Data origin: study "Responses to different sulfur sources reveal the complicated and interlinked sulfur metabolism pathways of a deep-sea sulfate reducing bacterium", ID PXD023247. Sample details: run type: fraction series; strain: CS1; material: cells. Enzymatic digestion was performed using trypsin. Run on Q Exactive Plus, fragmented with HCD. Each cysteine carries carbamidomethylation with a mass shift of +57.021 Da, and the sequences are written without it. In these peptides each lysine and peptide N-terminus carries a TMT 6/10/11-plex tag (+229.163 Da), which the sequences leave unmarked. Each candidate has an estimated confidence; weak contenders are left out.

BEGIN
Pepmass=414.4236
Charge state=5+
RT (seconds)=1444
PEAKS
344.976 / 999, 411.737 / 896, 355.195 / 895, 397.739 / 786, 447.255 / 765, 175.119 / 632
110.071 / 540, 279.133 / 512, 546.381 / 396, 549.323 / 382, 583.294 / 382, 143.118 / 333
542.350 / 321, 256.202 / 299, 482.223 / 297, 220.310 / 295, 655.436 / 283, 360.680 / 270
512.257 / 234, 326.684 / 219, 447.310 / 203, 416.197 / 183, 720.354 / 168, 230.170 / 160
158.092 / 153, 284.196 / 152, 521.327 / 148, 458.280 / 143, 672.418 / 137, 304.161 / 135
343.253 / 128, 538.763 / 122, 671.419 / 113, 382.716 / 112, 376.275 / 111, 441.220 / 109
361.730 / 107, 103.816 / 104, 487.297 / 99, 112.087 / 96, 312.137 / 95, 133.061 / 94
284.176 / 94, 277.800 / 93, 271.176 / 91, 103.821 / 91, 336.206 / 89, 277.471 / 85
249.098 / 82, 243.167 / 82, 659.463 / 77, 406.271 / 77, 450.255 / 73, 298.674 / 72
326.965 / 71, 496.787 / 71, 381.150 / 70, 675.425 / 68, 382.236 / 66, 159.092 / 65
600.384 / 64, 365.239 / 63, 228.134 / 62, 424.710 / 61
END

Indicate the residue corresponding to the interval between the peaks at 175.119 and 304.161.
The difference is 129.042, which corresponds to glutamate (E), residue mass 129.043.

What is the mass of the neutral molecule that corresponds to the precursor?
A neutral mass of 2067.082 Da follows from (m/z − 1.00728) × 5.

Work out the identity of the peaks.
175.12 y1
304.16 y2
441.22 y3
512.26 y4
583.29 y5
720.35 y6
360.68 y6++
424.71 y7++
482.22 y8++
538.76 y9++
343.25 b1
458.28 b2
326.68 b4++
355.20 b5++
411.74 b6++
447.26 b7++
496.79 b8++
158.09 y1-NH3
416.20 y7-NH3++
228.13 internal-GGL
284.20 internal-LAV
381.15 internal-DQH
110.07 H immonium
112.09 R-NH3 immonium
230.17 intact tag

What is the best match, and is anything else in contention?
LDHGGLAVLDQHAAHER - 99%

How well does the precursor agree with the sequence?
The calculated m/z comes out at 414.4235, for an error of +0.2 ppm.

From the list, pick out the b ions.
b1, b2, b4, b5, b6, b7 and b8.